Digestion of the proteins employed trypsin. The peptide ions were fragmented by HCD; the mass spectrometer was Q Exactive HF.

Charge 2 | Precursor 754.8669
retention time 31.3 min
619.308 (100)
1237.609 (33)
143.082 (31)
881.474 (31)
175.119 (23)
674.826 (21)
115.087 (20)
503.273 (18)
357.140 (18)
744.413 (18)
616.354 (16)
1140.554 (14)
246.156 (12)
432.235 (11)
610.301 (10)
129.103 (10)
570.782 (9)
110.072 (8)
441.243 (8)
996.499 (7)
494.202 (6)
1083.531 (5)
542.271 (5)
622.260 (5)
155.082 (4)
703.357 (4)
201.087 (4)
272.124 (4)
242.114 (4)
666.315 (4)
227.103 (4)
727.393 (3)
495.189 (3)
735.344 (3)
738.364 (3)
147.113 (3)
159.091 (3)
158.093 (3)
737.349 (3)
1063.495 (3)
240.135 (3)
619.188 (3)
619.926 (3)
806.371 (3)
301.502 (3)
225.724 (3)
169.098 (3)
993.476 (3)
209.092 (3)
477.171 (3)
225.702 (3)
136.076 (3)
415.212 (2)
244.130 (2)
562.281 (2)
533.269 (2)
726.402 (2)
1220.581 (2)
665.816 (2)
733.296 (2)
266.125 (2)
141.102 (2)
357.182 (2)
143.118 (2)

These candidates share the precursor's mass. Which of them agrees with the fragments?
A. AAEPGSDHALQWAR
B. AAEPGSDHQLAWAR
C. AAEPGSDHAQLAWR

Candidate B, AAEPGSDHQLAWAR.

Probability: 99%
Fragment assignments: 110.072 imm. H | 115.087 a2 | 143.082 b2 | 155.082 int. PG | 158.093 y1-NH3 | 159.091 imm. W | 175.119 y1 | 201.087 int. AE | 209.092 int. EP-H2O | 227.103 int. EP | 242.114 int. PGS | 244.130 a3 | 246.156 y2 | 266.125 int. HQ | 272.124 b3 | 357.140 int. PGSD | 415.212 y3-NH3 | 432.235 y3 | 441.243 y7++ | 494.202 int. PGSDH | 503.273 y4 | 533.269 y9-H2O++ | 542.271 y9++ | 570.782 y10++ | 610.301 y11-H2O++ | 616.354 y5 | 619.308 y11++ | 622.260 int. PGSDHQ | 674.826 y12-H2O++ | 727.393 y6-NH3 | 744.413 y6 | 881.474 y7 | 996.499 y8 | 1083.531 y9 | 1140.554 y10 | 1220.581 y11-NH3 | 1237.609 y11